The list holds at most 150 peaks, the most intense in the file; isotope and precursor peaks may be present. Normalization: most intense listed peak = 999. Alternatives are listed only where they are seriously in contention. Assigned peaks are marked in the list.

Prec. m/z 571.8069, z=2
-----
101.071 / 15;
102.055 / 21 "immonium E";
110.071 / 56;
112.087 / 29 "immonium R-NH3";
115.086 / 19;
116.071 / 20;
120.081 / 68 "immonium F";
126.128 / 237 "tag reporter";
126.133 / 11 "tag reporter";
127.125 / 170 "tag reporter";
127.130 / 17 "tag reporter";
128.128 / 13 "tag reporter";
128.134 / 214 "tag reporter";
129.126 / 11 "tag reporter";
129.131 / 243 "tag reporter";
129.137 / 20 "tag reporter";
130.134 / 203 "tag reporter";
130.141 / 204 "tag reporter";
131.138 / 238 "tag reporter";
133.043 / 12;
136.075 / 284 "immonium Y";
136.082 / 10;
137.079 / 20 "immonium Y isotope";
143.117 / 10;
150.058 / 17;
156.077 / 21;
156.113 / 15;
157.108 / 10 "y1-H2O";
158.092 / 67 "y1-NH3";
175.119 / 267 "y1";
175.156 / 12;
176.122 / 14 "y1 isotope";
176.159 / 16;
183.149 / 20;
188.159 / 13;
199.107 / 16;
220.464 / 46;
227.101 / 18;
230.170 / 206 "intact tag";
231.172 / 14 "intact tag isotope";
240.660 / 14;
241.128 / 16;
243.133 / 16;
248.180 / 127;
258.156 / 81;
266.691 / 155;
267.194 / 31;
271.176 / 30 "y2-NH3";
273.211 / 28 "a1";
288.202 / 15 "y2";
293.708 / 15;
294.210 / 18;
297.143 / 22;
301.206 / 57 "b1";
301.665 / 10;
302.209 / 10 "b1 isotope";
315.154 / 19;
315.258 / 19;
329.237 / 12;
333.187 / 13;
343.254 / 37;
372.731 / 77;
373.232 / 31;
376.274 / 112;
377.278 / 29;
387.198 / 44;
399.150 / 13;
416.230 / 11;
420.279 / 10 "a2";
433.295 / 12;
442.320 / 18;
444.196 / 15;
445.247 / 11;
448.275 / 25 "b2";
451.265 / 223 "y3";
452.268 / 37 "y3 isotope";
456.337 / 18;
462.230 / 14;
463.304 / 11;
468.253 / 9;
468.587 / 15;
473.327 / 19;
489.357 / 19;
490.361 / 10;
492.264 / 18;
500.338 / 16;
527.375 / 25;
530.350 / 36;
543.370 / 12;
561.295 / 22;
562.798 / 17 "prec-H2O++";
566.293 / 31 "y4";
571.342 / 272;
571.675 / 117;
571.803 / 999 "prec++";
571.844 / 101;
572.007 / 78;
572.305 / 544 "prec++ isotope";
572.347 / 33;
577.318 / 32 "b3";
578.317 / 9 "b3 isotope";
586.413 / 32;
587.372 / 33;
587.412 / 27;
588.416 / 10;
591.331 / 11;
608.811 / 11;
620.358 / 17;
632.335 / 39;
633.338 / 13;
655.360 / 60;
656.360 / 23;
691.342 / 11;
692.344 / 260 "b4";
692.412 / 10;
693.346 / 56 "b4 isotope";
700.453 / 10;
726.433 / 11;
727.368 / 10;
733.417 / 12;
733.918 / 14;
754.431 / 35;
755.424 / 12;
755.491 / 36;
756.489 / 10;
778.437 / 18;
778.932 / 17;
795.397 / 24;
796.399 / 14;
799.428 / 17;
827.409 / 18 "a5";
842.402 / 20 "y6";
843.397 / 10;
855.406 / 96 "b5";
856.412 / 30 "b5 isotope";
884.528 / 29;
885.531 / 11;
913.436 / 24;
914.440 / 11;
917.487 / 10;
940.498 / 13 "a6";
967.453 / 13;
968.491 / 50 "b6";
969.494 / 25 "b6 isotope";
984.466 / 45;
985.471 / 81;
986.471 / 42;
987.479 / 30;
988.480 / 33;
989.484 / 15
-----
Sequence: (tmt)-AFEDYLR - firm, 99%
Mods: a TMT 6/10/11-plex tag on the N-terminus
Formula: C50[13C]4H80N11[15N]O15
Calculated mass: 1141.5971 Da
Mass error: +1.9 ppm
Share of listed intensity explained: 63%
Cleavages seen: 6 of 6
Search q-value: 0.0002
Observed mass: 1141.599 Da
Stretches of unproven order: none

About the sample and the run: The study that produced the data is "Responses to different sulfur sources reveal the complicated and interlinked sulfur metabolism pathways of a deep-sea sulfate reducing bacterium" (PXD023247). The sample was prepared from Oceanidesulfovibrio marinus. Recorded for this sample: run type: fraction series; strain: CS1; material: cells. Enzyme: trypsin. Instrument and fragmentation method: Q Exactive Plus, HCD.